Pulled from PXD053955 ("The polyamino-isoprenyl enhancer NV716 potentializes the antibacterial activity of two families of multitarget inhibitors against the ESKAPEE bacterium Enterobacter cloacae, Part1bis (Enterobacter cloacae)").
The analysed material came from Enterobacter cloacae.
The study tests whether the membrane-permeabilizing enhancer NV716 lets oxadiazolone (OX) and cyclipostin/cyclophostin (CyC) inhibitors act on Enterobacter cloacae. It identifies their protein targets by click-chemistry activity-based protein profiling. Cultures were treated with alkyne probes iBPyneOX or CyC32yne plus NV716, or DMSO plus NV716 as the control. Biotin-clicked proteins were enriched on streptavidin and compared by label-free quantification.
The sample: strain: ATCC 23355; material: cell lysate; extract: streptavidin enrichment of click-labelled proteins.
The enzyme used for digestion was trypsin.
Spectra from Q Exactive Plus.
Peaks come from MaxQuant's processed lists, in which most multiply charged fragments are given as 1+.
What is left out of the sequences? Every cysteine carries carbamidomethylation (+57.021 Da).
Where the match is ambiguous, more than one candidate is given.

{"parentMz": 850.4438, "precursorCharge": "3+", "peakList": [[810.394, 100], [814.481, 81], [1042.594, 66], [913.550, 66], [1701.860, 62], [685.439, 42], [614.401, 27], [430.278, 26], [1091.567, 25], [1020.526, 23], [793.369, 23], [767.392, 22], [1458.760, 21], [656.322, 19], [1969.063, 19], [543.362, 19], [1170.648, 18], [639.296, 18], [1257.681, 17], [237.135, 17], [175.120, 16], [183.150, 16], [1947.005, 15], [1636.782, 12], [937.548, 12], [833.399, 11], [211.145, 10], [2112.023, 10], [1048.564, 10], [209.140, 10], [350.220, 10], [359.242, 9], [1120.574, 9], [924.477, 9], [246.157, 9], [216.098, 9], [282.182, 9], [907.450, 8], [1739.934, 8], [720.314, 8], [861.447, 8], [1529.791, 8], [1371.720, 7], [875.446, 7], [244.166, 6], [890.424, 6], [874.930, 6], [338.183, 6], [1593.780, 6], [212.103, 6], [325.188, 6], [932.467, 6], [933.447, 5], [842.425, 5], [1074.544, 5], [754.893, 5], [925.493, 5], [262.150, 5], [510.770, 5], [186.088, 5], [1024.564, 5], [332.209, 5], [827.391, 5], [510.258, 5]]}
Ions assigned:
175.120 → y1 +R
246.157 → y2 +A
359.242 → y3 +L
430.278 → y4 +A
543.362 → y5 +I
614.401 → y6 +A
685.439 → y7 +A
814.481 → y8 +E
913.550 → y9 +V
1042.594 → y10 +E
1170.648 → y11 +Q
1257.681 → y12 +S
1371.720 → y13 +N
1458.760 → y14 +S
1529.791 → y15 +A
1739.934 → y17 +PL
237.135 → b2 +HV
350.220 → b3 +I
639.296 → b5 +CE
810.394 → b6 +K[Carbamyl]
907.450 → b7 +P
1020.526 → b8 +L
510.770 → b8^2
1091.567 → b9 +A
1636.782 → b14
332.209 → b3-H2O
793.369 → b6-NH3
890.424 → b7-NH3
1074.544 → b9-NH3
209.140 → a2
183.150 → int(PL-CO)
211.145 → int(PL)
216.098 → int(SQ)
282.182 → int(PLA)
Sequence: HVICEK[Carbamyl]PLASNSQEVEAAIALAR
Chance of being right: 90%
Other contenders: none
Formula: C108H181N33O36S
Theoretical neutral mass: 2548.3068 Da
Precursor error: +1.1 ppm
Intensity explained: 71%
From protein: Gfo/Idh/MocA family oxidoreductase (HWQ14_08135, A0A7H8UCR8)
Protein positions: 89-111
Species: Enterobacter cloacae
Order not fixed by the main ion series: H1-V2, C4-E5